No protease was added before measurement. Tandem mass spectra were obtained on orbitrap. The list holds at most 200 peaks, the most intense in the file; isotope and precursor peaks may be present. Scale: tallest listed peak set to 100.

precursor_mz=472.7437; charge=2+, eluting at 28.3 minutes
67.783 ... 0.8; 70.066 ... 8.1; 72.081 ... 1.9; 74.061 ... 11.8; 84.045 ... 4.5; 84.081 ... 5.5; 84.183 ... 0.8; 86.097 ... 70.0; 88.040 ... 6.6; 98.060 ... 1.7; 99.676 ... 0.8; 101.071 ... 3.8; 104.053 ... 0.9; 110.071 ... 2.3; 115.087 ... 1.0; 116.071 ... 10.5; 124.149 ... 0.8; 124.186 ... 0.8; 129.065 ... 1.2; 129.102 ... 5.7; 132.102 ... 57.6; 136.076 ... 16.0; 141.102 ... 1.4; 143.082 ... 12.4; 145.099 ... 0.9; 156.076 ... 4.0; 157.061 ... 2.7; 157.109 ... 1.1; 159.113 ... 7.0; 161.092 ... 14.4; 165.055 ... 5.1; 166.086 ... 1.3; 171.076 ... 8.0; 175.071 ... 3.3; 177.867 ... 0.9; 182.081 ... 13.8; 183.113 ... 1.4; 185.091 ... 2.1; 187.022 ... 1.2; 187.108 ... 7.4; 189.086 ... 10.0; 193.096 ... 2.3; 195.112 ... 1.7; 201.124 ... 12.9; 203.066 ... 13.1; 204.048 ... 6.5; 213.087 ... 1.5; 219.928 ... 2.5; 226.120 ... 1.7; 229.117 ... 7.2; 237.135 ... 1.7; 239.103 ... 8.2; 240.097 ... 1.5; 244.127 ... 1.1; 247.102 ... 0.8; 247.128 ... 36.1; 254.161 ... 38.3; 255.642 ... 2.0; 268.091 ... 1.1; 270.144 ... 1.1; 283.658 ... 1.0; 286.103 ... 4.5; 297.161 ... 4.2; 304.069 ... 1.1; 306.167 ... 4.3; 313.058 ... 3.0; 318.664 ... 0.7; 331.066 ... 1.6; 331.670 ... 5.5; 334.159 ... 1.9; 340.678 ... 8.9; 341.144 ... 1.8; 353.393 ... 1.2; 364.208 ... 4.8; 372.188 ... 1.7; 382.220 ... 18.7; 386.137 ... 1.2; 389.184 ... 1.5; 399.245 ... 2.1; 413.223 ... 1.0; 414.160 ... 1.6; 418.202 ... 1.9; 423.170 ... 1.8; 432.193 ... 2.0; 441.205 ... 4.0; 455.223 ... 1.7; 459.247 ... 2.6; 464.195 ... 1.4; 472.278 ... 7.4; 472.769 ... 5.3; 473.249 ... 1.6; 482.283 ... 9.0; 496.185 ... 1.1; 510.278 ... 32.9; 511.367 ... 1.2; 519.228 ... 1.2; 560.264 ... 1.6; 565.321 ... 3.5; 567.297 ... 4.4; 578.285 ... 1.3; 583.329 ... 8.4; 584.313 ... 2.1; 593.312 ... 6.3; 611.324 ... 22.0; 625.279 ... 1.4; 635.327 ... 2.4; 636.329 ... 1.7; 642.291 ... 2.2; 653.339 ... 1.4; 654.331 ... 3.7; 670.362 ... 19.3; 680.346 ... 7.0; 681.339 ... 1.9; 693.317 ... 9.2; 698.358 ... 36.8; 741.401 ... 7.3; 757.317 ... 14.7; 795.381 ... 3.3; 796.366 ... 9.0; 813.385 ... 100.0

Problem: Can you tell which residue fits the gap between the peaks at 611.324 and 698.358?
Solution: Between the peaks lies a gap of 87.034, matching serine (S), for which the residue mass is 87.032.

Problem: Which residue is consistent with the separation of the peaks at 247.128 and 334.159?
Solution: gap=87.031; residue=serine (S); residue mass=87.032

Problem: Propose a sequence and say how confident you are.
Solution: RPQQTSDL
Chance of being right: 99%

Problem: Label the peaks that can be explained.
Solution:
70.066 → imm P
74.061 → imm T
84.045 → imm Q-NH3
86.097 → imm L/I
88.040 → imm D
101.071 → imm Q
132.102 → y1
161.092 → int(TS-CO)
171.076 → int(TS-H2O)
175.071 → int(SD-CO)
189.086 → int(TS)
203.066 → int(SD)
226.120 → int(PQ)
229.117 → y2-H2O
237.135 → b2-NH3
247.128 → y2
254.161 → b2
255.642 → b4++
297.161 → b5-H2O++
306.167 → b5++
334.159 → y3
340.678 → b6-H2O++
364.208 → b3-H2O
382.220 → b3
455.223 → int(PQQT)
482.283 → a4
510.278 → b4
583.329 → a5
593.312 → b5-H2O
611.324 → b5
670.362 → a6
680.346 → b6-H2O
698.358 → b6
795.381 → b7-H2O
813.385 → b7